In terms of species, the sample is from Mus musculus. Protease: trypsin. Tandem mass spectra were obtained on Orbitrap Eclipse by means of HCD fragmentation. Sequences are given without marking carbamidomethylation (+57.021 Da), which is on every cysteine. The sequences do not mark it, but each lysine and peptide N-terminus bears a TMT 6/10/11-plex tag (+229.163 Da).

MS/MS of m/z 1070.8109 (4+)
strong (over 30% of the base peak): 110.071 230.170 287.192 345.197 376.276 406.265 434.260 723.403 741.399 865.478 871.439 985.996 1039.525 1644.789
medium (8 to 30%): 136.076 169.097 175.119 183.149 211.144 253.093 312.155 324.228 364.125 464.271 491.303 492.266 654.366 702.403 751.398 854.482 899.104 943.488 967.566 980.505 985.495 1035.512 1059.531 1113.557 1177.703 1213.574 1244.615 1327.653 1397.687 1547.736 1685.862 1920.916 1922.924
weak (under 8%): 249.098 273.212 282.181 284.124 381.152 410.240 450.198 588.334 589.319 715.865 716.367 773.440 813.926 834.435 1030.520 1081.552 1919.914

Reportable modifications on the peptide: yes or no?
None to report.

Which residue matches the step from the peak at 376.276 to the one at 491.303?
Observed 115.027, residue mass 115.027, matched to aspartate (D).

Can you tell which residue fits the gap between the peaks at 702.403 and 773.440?
For a gap of 71.037, the match is alanine (A), with residue mass 71.037.

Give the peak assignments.
376.276: y1 +K, 491.303: y2 +D, 654.366: y3 +Y, 741.399: y4 +S, 854.482: y5 +I, 967.566: y6 +L, 1177.703: y8 +PL, 345.197: b1 +D, 492.266: b2 +F, 589.319: b3 +P, 702.403: b4 +I, 773.440: b5 +A, 1059.531: b8 +NGD, 715.865: b11^2 +RQS, 813.926: b13^2 +PV, 871.439: b14^2 +D, 985.495: b16^2 +ID, 1113.557: b19-NH3^2, 464.271: a2, 282.181: internal-PIA, 284.124: internal-DPA, 312.155: internal-PVD, 324.228: internal-PLL, 381.152: internal-QHD, 410.240: internal-PALQ, 110.071: immonium H, 136.076: immonium Y, 230.170: whole tag, 716.367: b11^2 isotope, 985.996: b16^2 isotope

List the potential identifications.
DFPIANGDRQSPVDIDTATAQHDPALQPLLISYDK (99%)
Probable second peptide in the scan: GFPGYM(ox)YTDLATIYER, charge 2, m/z 1071.52; its peaks: 175.119: y1, 434.260: b2, 588.334: b4, 751.398: b5, 865.478: y7, 980.505: y8, 1081.552: y9, 1244.615: y10